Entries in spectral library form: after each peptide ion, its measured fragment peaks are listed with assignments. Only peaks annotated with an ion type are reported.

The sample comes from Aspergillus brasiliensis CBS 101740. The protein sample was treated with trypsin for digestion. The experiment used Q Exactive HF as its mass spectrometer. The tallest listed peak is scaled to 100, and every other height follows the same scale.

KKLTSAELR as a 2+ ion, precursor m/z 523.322
84.081 100 K-NH3 immonium
86.097 21 L/I immonium
175.119 19 y1
288.203 17 y2
400.216 14 y3-NH3
676.361 26 y6
789.454 55 y7
917.530 25 y8
Assignment confidence: 0.99

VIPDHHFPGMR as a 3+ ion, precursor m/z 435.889
110.071 70 H immonium
120.081 41 F immonium
175.119 95 y1
185.164 100 a2
253.092 14 DH internal
275.124 12 HH internal
285.135 12 HF internal
350.146 21 PDH internal
372.682 28 y6(2+)
441.206 21 y7(2+)
460.232 76 y4
538.249 11 y9-H2O(2+)
547.251 12 y9(2+)
607.300 62 y5
744.356 54 y6
881.408 11 y7
Assignment confidence: 0.99

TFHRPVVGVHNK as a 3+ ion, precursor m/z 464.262
110.071 94 H immonium
120.081 23 F immonium
129.102 60 y1-H2O
130.086 19 y1-NH3
147.112 22 y1
221.128 100 a2
244.130 10 y2-NH3
261.156 17 y2
398.211 14 y3
503.299 11 y9(2+)
563.321 16 y10-NH3(2+)
571.826 44 y10(2+)
653.371 11 y6
Assignment confidence: 0.99